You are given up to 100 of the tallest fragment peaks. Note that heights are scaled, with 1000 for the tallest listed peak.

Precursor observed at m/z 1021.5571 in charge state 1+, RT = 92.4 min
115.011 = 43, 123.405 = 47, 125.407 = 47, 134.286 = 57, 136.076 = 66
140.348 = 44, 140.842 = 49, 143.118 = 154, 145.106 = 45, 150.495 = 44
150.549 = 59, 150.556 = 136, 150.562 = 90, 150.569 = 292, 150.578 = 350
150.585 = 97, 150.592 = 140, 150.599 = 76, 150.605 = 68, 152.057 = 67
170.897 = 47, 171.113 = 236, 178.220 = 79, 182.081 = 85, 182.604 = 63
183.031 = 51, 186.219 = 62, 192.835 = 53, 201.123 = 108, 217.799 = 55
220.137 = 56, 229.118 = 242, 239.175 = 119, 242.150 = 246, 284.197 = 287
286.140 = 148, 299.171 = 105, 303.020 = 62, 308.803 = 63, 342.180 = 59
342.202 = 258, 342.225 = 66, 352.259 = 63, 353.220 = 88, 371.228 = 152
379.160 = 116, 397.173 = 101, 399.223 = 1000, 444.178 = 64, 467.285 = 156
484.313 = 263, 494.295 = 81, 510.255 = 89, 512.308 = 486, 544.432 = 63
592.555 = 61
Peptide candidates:
#1 GIIDILQSY | 99%
Modified residues: none
Calculated mass: 1020.5492 Da
Error: +0.6 ppm
Bonds covered: 6 of 8
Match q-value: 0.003
Neutral mass: 1020.550 Da
Residues the ladder does not order: G1-I2, Q7-S8
Assignments: 182.081: y1; 397.173: y3; 510.255: y4; 171.113: b2; 284.197: b3; 399.223: b4; 512.308: b5; 379.160: y3-H2O; 494.295: b5-H2O; 143.118: a2; 371.228: a4; 484.313: a5; 342.202: int. IID; 136.076: immonium Y

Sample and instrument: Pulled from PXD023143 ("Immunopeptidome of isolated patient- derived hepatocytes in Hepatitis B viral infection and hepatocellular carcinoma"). The sample material stems from Homo sapiens. Sample conditions: extract: HLA-I bound peptides (immunoprecipitation). These peptides were analyzed without prior protease digestion. Instrument: Orbitrap Fusion Lumos (fragmentation by HCD).